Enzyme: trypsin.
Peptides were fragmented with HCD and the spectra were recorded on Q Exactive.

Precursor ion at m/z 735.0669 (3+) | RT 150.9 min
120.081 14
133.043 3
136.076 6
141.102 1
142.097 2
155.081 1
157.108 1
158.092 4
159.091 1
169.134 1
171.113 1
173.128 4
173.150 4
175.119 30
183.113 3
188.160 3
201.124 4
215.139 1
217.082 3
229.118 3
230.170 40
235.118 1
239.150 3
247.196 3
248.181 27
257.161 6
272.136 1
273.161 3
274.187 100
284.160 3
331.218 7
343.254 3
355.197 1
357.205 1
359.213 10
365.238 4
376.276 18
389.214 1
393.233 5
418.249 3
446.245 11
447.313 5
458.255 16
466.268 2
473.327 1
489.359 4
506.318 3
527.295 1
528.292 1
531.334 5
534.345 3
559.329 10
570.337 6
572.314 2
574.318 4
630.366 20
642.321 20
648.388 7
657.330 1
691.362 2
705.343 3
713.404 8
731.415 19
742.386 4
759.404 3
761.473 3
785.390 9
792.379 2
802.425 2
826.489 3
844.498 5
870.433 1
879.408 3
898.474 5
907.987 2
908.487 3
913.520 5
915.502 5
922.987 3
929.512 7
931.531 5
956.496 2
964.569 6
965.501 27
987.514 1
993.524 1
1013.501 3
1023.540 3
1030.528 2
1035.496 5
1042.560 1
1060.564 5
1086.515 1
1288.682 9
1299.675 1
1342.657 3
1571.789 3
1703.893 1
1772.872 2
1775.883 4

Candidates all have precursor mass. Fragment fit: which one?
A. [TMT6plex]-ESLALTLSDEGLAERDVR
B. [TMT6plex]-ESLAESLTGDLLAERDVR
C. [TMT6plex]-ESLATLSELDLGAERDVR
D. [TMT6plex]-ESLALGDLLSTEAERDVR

Answer: C, [TMT6plex]-ESLATLSELDLGAERDVR.

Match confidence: 99%
Fragment ions: y(1) (175.119); y(2) (274.187); y(3) (389.214); y(4)++ (273.161); y(8) (915.502); y(8)++ (458.255); y(9) (1030.528); y(10)++ (572.314); y(17)++ (922.987); b(1) (359.213); b(2) (446.245); b(3) (559.329); b(4) (630.366); b(5) (731.415); b(6) (844.498); b(7) (931.531); b(8) (1060.564); b(10) (1288.682); b(15)++ (907.987); b(16)++ (965.501); y(1)-H2O (157.108); y(1)-NH3 (158.092); y(2)-NH3 (257.161); y(4)-NH3 (528.292); y(5)-NH3 (657.330); y(7)-NH3 (785.390); y(8)-NH3 (898.474); y(9)-NH3 (1013.501); y(12)-NH3 (1342.657); b(5)-H2O (713.404); b(6)-H2O (826.489); b(7)-H2O (913.520); b(8)-H2O (1042.560); b(16)-H2O++ (956.496); a(1) (331.218); a(2) (418.249); a(3) (531.334); internal LG (171.113); internal SL-CO (173.128); internal SL-H2O (183.113); internal SL (201.124); internal TL (215.139); internal SE (217.082); internal LD (229.118); internal RD (272.136); cleaved tag (230.170); b(15)++ 13C (908.487)